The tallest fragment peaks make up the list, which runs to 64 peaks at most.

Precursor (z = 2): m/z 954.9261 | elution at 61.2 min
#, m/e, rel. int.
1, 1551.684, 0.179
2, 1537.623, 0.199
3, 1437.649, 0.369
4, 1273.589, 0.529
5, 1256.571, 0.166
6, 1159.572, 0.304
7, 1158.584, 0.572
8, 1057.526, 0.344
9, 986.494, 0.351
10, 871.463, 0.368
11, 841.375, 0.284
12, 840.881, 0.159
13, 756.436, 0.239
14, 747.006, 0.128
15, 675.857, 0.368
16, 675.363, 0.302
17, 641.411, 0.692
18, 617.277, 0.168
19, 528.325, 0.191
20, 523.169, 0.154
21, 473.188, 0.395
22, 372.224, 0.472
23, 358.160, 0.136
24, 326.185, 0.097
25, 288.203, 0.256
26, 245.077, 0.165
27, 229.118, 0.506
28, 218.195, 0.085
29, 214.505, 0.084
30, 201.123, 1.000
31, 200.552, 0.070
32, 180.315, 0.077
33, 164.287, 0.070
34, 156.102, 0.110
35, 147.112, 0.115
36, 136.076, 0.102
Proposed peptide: DIEDYDTADDDLRPQK
Conf.: high, 99%
Modified residues: none | Chemical formula: C79H121N21O34 | Calculated monoisotopic mass: 1907.8385 Da | Explained intensity: 70% | Cleavages seen: 13 of 15 | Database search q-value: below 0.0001 | Protein match: Rhodopsin kinase GRK1 (Grk1, Q9WVL4) | Order not shown by the fragments: D1-I2, P14-Q15
Ions assigned: 136.076 (immonium Y) | 147.112 (y1) | 201.123 (a2) | 229.118 (b2) | 245.077 (int ED) | 358.160 (b3) | 372.224 (y3) | 473.188 (b4) | 523.169 (int EDYD) | 528.325 (y4) | 641.411 (y5) | 756.436 (y6) | 871.463 (y7) | 986.494 (y8) | 1057.526 (y9) | 1158.584 (y10) | 1256.571 (y11-NH3) | 1273.589 (y11) | 1537.623 (b13) | 1551.684 (y13)

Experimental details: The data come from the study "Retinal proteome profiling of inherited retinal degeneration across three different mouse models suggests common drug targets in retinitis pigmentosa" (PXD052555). This one is from Mus musculus. The sample: material: retina; genotype: wild type; health: healthy; time: postnatal day 38; setting: dark rearing to postnatal day 28, then cyclic light rearing for 9 days; sex: female. The peptides come from proteins digested with trypsin. The mass spectrometer used was Q Exactive, with HCD as the fragmentation method.